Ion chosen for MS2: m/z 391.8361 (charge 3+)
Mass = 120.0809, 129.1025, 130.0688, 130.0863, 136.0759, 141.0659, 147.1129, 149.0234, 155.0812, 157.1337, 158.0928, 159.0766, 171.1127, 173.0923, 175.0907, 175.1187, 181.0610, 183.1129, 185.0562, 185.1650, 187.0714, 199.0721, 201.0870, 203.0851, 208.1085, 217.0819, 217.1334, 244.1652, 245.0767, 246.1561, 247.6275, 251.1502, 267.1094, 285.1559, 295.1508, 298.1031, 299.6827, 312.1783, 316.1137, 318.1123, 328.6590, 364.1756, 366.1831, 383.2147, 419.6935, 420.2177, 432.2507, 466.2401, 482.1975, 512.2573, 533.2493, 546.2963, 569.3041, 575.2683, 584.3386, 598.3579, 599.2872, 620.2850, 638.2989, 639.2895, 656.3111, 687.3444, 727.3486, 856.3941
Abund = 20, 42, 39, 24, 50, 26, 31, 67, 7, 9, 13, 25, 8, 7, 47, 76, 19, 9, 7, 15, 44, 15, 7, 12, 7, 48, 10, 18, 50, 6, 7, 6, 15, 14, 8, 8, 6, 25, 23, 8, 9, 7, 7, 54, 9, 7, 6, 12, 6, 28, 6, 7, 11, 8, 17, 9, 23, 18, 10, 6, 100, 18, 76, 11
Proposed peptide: MADEAGSEAHR
ID confidence: 0.99
Modifications: none | Formula: C45H72N16O19S | Mass error: -1.3 ppm | Bonds covered: 9 of 10 | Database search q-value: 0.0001 | Protein: Fibrinogen alpha chain (Fga, E9PV24) | Neutral mass: 1172.486 Da | Residues whose order the peaks leave open: M1-A2
Fragment matches:
| m/z | ion |
|---|---|
| 175.1187 | y1 |
| 312.1783 | y2 |
| 383.2147 | y3 |
| 512.2573 | y4 |
| 599.2872 | y5 |
| 656.3111 | y6 |
| 328.6590 | y6++ |
| 727.3486 | y7 |
| 364.1756 | y7++ |
| 856.3941 | y8 |
| 203.0851 | b2 |
| 318.1123 | b3 |
| 158.0928 | y1-NH3 |
| 295.1508 | y2-NH3 |
| 247.6275 | y4-H2O++ |
| 638.2989 | y6-H2O |
| 639.2895 | y6-NH3 |
| 419.6935 | y8-H2O++ |
| 175.0907 | a2 |
| 298.1031 | int(ADE-H2O) |
| 316.1137 | int(ADE) |

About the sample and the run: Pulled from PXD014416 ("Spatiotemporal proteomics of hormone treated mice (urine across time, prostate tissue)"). Material from Mus musculus was analysed. Digestion enzyme: trypsin. How were the spectra acquired? On Q Exactive, using HCD.